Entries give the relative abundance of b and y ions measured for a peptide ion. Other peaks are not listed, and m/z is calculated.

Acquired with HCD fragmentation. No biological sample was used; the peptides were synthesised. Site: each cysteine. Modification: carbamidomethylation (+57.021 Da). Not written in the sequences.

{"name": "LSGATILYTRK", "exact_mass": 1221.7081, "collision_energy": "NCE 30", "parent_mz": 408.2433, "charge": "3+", "ions": [[147.113, 16, "y1"], [201.123, 19, "b2"], [303.214, 8, "y2"], [340.708, 12, "y5 2+"], [397.250, 9, "y6 2+"], [404.262, 19, "y3"], [430.230, 10, "b5"], [447.774, 30, "y7 2+"], [483.293, 7, "y8 2+"], [511.803, 14, "y9 2+"], [555.319, 37, "y10 2+"], [567.325, 90, "y4"], [680.409, 100, "y5"], [793.493, 28, "y6"], [894.541, 22, "y7"]]}

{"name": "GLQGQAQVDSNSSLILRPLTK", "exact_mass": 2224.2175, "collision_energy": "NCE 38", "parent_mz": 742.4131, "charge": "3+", "ions": [[147.113, 29, "y1"], [171.113, 62, "b2"], [248.160, 36, "y2"], [299.171, 39, "b3"], [356.193, 17, "b4"], [361.245, 5, "y3"], [458.297, 69, "y4"], [484.251, 7, "b5"], [614.398, 65, "y5"], [664.898, 14, "y12 2+"], [722.412, 11, "y13 2+"], [727.482, 100, "y6"], [771.946, 9, "y14 2+"], [835.975, 5, "y15 2+"], [840.567, 94, "y7"], [871.494, 12, "y16 2+"], [953.651, 51, "y8"], [1040.683, 60, "y9"], [1127.715, 55, "y10"], [1241.758, 30, "y11"], [1328.790, 49, "y12"], [1443.817, 75, "y13"], [1542.885, 29, "y14"], [1670.944, 6, "y15"]]}

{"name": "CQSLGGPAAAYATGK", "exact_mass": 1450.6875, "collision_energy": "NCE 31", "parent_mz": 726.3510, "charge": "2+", "ions": [[147.113, 4, "y1"], [204.134, 11, "y2"], [289.096, 62, "b2"], [305.182, 15, "y3"], [376.129, 48, "b3"], [376.219, 18, "y4"], [425.227, 8, "y9 2+"], [489.213, 3, "b4"], [538.790, 1, "y12 2+"], [539.282, 21, "y5"], [546.234, 1, "b5"], [603.255, 1, "b6"], [610.320, 20, "y6"], [681.357, 11, "y7"], [752.394, 3, "y8"], [771.345, 1, "b8"], [842.383, 1, "b9"], [849.446, 29, "y9"], [906.468, 32, "y10"], [913.420, 2, "b10"], [963.489, 100, "y11"], [1076.573, 27, "y12"], [1163.605, 58, "y13"]]}

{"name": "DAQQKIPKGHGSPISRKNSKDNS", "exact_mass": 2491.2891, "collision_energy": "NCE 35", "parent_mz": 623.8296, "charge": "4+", "ions": [[106.050, 6, "y1"], [187.071, 8, "b2"], [220.093, 2, "y2"], [315.130, 6, "b3"], [391.214, 1, "b7 2+"], [443.188, 4, "b4"], [483.772, 1, "b9 2+"], [509.594, 6, "y14 3+"], [528.601, 5, "y15 3+"], [550.247, 1, "y5"], [552.301, 4, "b10 2+"], [567.645, 1, "b16 3+"], [571.299, 5, "y16 3+"], [603.650, 22, "y17 3+"], [623.331, 8, "y11 2+"], [624.328, 100, "b12 2+"], [641.345, 7, "y18 3+"], [648.357, 1, "b18 3+"], [666.847, 2, "y12 2+"], [677.368, 1, "b19 3+"], [684.043, 6, "y19 3+"], [684.367, 15, "b6"], [695.358, 11, "y13 2+"], [720.066, 2, "b20 3+"], [726.729, 6, "y20 3+"], [729.397, 3, "b14 2+"], [758.409, 5, "b21 3+"], [763.887, 2, "y14 2+"], [781.420, 2, "b7"], [792.385, 7, "y7"], [792.398, 7, "y15 2+"], [796.423, 3, "b22 3+"], [856.445, 2, "y16 2+"], [904.972, 7, "y17 2+"]]}

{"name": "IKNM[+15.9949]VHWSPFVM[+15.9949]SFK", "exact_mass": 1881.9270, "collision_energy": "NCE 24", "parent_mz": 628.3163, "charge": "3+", "ions": [[147.113, 6, "y1"], [242.186, 15, "b2"], [370.200, 14, "b6 2+"], [436.223, 28, "y7 2+"], [463.239, 24, "b7 2+"], [479.739, 2, "y8 2+"], [506.755, 49, "b8 2+"], [528.249, 3, "y4"], [572.778, 6, "y9 2+"], [602.333, 5, "b5"], [627.317, 6, "y5"], [641.308, 8, "y10 2+"], [678.350, 2, "b11 2+"], [690.842, 3, "y11 2+"], [739.392, 17, "b6"], [764.360, 6, "y12 2+"], [774.385, 6, "y6"], [821.381, 100, "y13 2+"], [871.438, 62, "y7"], [885.429, 30, "y14 2+"], [925.471, 2, "b7"], [958.470, 31, "y8"], [1012.503, 9, "b8"], [1144.550, 10, "y9"]]}

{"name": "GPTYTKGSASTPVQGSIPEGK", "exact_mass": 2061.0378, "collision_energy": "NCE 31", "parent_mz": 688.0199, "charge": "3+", "ions": [[147.113, 4, "y1"], [155.081, 6, "b2"], [204.134, 19, "y2"], [256.129, 6, "b3"], [333.177, 3, "y3"], [408.217, 5, "y8 2+"], [419.193, 2, "b4"], [430.230, 100, "y4"], [506.277, 39, "y10 2+"], [520.240, 4, "b5"], [526.256, 2, "b11 2+"], [543.314, 7, "y5"], [574.783, 2, "b12 2+"], [630.346, 8, "y6"], [648.335, 2, "b6"], [687.367, 57, "y7"], [760.373, 2, "b16 2+"], [792.389, 4, "b8"], [815.426, 40, "y8"], [863.426, 10, "b9"], [914.494, 14, "y9"], [950.458, 9, "b10"], [954.489, 2, "y19 2+"], [1011.547, 25, "y10"], [1051.505, 33, "b11"], [1247.627, 6, "b13"]]}

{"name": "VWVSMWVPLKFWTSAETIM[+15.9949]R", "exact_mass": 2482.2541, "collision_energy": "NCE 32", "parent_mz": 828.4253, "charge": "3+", "ions": [[175.119, 15, "y1"], [286.155, 100, "b2"], [385.223, 12, "b3"], [536.286, 8, "y4"], [603.296, 10, "b5"], [665.329, 9, "y5"], [693.348, 5, "y11 2+"], [736.366, 8, "y6"], [749.890, 3, "y12 2+"], [789.375, 11, "b6"], [798.416, 51, "y13 2+"], [823.398, 22, "y7"], [847.950, 14, "y14 2+"], [888.444, 4, "b7"], [924.445, 23, "y8"], [940.990, 10, "y15 2+"], [1006.510, 11, "y16 2+"], [1050.026, 21, "y17 2+"], [1099.560, 18, "y18 2+"], [1110.525, 15, "y9"], [1257.593, 14, "y10"], [1595.825, 13, "y13"]]}

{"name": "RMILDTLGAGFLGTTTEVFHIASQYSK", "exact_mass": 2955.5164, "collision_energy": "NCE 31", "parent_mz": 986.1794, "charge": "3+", "ions": [[147.113, 53, "y1"], [199.108, 17, "y3 2+"], [201.120, 52, "b3 2+"], [234.145, 62, "y2"], [397.208, 30, "y3"], [467.243, 38, "y8 2+"], [486.271, 18, "b9 2+"], [514.781, 45, "b10 2+"], [588.316, 24, "b11 2+"], [590.311, 23, "y10 2+"], [612.299, 52, "y5"], [629.344, 53, "b5"], [683.336, 80, "y6"], [705.357, 21, "y12 2+"], [730.392, 29, "b6"], [755.880, 29, "y13 2+"], [796.420, 67, "y7"], [834.915, 36, "y15 2+"], [843.476, 29, "b7"], [933.479, 73, "y8"], [1028.556, 96, "b10"], [1080.547, 66, "y9"], [1137.601, 33, "b21 2+"], [1164.597, 44, "y22 2+"], [1175.624, 100, "b11"], [1288.708, 33, "b12"], [1409.706, 40, "y12"]]}

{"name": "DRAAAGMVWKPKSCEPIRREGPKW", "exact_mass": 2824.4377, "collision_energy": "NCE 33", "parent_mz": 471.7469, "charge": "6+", "ions": [[205.097, 7, "y1"], [207.608, 2, "b4 2+"], [243.127, 2, "b5 2+"], [271.638, 2, "b6 2+"], [272.135, 20, "b2"], [343.172, 40, "b3"], [380.221, 5, "y9 3+"], [414.210, 95, "b4"], [430.245, 1, "y3"], [476.579, 1, "y11 3+"], [485.247, 25, "b5"], [487.266, 3, "y4"], [505.589, 3, "y12 3+"], [542.268, 71, "b6"], [548.288, 7, "y13 3+"], [569.828, 13, "y9 2+"], [580.638, 77, "y14 3+"], [623.337, 41, "y15 3+"], [634.349, 2, "y10 2+"], [656.353, 5, "b12 2+"], [673.309, 18, "b7"], [685.363, 24, "y16 3+"], [714.364, 6, "y11 2+"], [718.386, 16, "y17 3+"], [757.880, 37, "y12 2+"], [762.066, 1, "y18 3+"], [772.377, 1, "b8"], [781.073, 2, "y19 3+"], [821.928, 17, "y13 2+"], [870.454, 100, "y14 2+"], [934.502, 7, "y15 2+"], [1027.541, 2, "y16 2+"]]}

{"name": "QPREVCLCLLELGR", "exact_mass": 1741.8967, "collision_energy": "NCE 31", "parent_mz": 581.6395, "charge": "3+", "ions": [[175.119, 8, "y1"], [232.140, 10, "y2"], [294.179, 4, "y5 2+"], [305.669, 3, "b5 2+"], [345.224, 30, "y3"], [385.684, 6, "b6 2+"], [430.737, 4, "y7 2+"], [442.226, 7, "b7 2+"], [474.267, 63, "y4"], [487.279, 1, "y8 2+"], [522.242, 7, "b8 2+"], [578.784, 4, "b9 2+"], [587.351, 100, "y5"], [610.331, 7, "b5"], [700.435, 62, "y6"], [756.389, 1, "b12 2+"], [759.400, 1, "y12 2+"], [770.361, 11, "b6"], [807.926, 6, "y13 2+"], [860.466, 43, "y7"], [883.445, 15, "b7"], [973.550, 11, "y8"], [1043.476, 9, "b8"], [1156.560, 4, "b9"]]}